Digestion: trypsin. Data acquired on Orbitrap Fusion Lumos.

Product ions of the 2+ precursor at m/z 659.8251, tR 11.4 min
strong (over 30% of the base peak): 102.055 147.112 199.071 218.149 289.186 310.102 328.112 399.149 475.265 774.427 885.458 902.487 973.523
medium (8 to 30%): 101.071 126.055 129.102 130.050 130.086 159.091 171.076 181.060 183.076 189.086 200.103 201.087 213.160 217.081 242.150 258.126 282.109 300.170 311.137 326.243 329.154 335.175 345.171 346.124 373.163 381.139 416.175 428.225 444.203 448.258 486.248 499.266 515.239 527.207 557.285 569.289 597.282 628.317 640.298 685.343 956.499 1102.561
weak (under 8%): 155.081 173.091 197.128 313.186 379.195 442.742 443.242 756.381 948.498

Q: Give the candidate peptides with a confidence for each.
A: ESEAQLWWAAK
Est. probability: 99%

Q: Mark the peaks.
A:
475.27 → y4
774.43 → y6
328.11 → b3-H2O
289.19 → y3
973.52 → y8
199.07 → b2-H2O
102.06 → a1
399.15 → b4-H2O
902.49 → y7
218.15 → y2
885.46 → y7-NH3
147.11 → y1
189.09 → a2
200.10 → int AQ
217.08 → b2
201.09 → int EA
444.20 → int WWA
159.09 → immonium W
527.21 → b5-H2O
129.10 → y1-H2O
300.17 → int LW
373.16 → int WW
640.30 → b6-H2O
101.07 → immonium Q
428.23 → int QLW
346.12 → b3
1102.56 → y9
130.09 → y1-NH3
557.29 → int LWWA
486.25 → int LWW
416.18 → int SEAQ
515.24 → int WWAA
956.50 → y8-NH3
499.27 → int AQLW
242.15 → int QL
345.17 → int WW-CO
183.08 → int EA-H2O
313.19 → int AQL
173.09 → int EA-CO

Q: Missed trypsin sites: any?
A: Missed sites: 0.

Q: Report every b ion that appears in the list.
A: b2 and b3.